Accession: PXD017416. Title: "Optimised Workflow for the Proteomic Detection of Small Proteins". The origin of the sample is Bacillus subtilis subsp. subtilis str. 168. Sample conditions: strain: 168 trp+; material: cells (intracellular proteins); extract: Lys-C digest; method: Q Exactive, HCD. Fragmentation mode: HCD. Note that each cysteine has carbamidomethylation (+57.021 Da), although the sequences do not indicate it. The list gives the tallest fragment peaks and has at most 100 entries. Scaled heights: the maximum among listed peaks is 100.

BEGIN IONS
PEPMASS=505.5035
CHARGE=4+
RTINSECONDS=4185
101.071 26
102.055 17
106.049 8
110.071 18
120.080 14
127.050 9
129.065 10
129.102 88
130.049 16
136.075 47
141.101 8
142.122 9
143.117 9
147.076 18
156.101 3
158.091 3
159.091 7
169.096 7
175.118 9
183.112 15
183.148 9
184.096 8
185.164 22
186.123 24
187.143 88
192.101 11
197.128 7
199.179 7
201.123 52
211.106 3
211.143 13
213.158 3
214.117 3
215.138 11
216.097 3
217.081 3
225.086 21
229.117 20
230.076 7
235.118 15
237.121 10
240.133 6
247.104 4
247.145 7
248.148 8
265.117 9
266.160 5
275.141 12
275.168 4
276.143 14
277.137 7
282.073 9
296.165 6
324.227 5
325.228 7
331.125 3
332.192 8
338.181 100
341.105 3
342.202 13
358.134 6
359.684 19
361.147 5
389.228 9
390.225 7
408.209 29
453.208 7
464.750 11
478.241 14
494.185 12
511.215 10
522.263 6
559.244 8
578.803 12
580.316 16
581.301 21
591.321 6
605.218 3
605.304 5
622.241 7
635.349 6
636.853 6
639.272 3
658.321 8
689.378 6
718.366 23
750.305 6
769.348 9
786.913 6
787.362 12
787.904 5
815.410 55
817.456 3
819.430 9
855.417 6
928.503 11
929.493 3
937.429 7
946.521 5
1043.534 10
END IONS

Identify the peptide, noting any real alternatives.
1. YTNDQQILDLPHKDYR - almost certain, 99%

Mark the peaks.
immonium Q: 101.071
immonium H: 110.071
immonium Y: 136.075
y1-NH3: 158.091
y1: 175.118
a2: 237.121
b2-H2O: 247.104
b2: 265.117
int TND: 331.125
y2: 338.181
int ILD: 342.202
int NDQ: 358.134
y5²⁺: 359.684
b3-H2O: 361.147
y6²⁺: 408.209
y3: 453.208
y7²⁺: 464.750
int PHKD: 478.241
b4: 494.185
y8²⁺: 522.263
y9²⁺: 578.803
y4: 581.301
b5-NH3: 605.218
b5: 622.241
y10²⁺: 635.349
y5: 718.366
b6: 750.305
y6: 815.410
y7: 928.503
y8: 1043.534

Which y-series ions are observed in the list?
y1, y2, y3, y4, y5, y6, y7, y8, y9 and y10.

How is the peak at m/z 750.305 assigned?
Identity of m/z 750.305: b6 - the first 6 residues (YTNDQQ), charge 1+.